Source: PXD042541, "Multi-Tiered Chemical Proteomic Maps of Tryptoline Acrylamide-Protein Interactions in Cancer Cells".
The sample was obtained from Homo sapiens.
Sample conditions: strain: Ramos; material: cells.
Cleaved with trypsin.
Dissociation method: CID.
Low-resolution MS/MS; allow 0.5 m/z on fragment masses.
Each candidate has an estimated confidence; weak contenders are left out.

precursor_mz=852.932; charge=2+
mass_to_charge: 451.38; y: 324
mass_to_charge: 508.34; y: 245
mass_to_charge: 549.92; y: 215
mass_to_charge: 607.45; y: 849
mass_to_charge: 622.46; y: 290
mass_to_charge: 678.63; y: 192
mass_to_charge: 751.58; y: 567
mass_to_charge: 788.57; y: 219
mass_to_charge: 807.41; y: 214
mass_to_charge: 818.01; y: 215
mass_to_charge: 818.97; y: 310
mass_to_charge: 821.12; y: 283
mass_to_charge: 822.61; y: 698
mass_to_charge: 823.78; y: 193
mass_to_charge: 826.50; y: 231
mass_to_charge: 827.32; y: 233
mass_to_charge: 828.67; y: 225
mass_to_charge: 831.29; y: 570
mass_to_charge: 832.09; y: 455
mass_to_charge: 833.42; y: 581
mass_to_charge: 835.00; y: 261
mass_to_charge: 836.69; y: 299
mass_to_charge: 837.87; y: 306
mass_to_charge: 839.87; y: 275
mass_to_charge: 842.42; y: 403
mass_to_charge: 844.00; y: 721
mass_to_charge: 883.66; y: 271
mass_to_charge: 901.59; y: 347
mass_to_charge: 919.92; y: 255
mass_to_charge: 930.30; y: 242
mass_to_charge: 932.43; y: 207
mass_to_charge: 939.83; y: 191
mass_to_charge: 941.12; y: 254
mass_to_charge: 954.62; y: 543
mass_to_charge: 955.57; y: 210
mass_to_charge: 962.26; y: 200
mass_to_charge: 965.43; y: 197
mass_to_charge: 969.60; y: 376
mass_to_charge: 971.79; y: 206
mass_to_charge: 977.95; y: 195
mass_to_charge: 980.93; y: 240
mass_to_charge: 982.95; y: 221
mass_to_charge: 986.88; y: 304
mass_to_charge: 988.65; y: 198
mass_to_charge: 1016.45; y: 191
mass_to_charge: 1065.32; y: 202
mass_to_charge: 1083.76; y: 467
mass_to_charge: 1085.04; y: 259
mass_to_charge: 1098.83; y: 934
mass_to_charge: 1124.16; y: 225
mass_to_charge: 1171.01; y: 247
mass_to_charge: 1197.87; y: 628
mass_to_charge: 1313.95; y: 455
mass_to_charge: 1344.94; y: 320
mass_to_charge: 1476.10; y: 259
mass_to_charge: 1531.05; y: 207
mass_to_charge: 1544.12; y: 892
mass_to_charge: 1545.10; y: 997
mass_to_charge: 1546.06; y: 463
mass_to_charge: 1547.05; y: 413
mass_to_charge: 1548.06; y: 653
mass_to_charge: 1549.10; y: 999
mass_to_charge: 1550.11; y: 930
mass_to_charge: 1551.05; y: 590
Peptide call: (+304.21)-STEEAFEVFWR (confident)
Monoisotopic mass: 1703.8480 Da
Backbone bonds with an ion: 9 of 10
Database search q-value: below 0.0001
Organism: Homo sapiens
Order taken from the database: T2-E3
What each peak is: 508.34: y3+, 607.45: y4+, 622.46: b3+, 751.58: b4+, 822.61: b5+, 823.78: b5+ M+1, 844.00: precursor-H2O++, 883.66: y6+, 954.62: y7+, 955.57: y7+ M+1, 969.60: b6+, 1083.76: y8+, 1098.83: b7+, 1197.87: b8+, 1313.95: y10+, 1344.94: b9+, 1531.05: b10+